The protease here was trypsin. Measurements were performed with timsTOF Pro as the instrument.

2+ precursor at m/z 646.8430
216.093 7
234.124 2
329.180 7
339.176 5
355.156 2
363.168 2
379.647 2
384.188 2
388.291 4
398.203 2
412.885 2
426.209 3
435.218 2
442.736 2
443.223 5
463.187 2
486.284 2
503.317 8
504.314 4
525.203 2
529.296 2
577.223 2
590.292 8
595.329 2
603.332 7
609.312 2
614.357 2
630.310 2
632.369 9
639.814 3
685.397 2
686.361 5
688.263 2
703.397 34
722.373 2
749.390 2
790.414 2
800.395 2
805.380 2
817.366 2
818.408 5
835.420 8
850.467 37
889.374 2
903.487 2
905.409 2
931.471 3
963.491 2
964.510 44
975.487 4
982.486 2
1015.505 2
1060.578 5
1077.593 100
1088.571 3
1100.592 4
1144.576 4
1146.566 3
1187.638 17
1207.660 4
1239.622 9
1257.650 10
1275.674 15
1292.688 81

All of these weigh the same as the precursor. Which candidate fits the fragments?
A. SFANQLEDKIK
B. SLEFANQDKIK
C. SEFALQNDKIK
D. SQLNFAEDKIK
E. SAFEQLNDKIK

Candidate D, SQLNFAEDKIK. Matched fragment ions of the b and y series: 6 for A, 5 for B, 5 for C, 13 for D and 5 for E.

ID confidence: confident, 99%
Peak annotations: 329.180 [b(3)], 388.291 [y(3)], 443.223 [b(4)], 486.284 [y(4)-17], 503.317 [y(4)], 590.292 [b(5)], 603.332 [y(10)^2+], 614.357 [y(5)-18], 632.369 [y(5)], 685.397 [y(6)-18], 686.361 [y(6)-17], 703.397 [y(6)], 850.467 [y(7)], 905.409 [b(8)], 964.510 [y(8)], 1060.578 [y(9)-17], 1077.593 [y(9)], 1146.566 [b(10)], 1187.638 [y(10)-18], 1292.688 [parent]